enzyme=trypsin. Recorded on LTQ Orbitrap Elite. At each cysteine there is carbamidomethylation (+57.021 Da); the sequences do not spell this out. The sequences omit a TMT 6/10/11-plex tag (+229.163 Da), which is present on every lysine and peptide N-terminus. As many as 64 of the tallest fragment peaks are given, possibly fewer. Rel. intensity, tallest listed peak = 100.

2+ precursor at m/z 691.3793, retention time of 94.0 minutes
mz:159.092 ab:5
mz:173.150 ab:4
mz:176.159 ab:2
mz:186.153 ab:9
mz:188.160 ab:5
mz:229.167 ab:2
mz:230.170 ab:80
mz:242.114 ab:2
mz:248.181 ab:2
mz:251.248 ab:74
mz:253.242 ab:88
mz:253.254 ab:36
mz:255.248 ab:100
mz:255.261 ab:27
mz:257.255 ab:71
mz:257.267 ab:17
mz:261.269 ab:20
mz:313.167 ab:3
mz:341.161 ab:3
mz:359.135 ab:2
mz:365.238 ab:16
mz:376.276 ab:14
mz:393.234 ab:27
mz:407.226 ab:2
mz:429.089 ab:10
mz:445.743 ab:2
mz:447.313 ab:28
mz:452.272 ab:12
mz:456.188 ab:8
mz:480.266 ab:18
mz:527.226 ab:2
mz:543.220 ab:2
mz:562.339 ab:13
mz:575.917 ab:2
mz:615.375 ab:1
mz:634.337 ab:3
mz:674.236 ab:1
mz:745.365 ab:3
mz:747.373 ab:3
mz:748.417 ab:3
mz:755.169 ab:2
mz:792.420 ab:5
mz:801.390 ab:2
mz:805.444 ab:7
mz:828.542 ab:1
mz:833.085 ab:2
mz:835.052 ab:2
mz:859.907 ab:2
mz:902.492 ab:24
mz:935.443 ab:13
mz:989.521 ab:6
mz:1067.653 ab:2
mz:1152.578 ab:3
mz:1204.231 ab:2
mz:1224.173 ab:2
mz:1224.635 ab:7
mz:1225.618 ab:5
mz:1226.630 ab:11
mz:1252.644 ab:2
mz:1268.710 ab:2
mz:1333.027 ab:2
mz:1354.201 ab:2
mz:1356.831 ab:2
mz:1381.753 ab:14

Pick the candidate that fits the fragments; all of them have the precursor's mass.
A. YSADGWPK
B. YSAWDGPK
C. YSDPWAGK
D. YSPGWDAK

Answer: D
Per candidate, the matched b and y ions number 5 for A, 5 for B, 5 for C and 11 for D.

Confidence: 0.99
Peak labels: 159.092: immonium W; 230.170: intact tag; 242.114: SPG internal; 341.161: PGW internal; 359.135: GWD internal; 365.238: a1; 376.276: y1; 393.234: b1; 447.313: y2; 452.272: a2; 456.188: PGWD internal; 480.266: b2; 527.226: PGWDA internal; 562.339: y3; 634.337: b4; 748.417: y4; 805.444: y5; 902.492: y6; 935.443: b6; 989.521: y7; 1381.753: precursor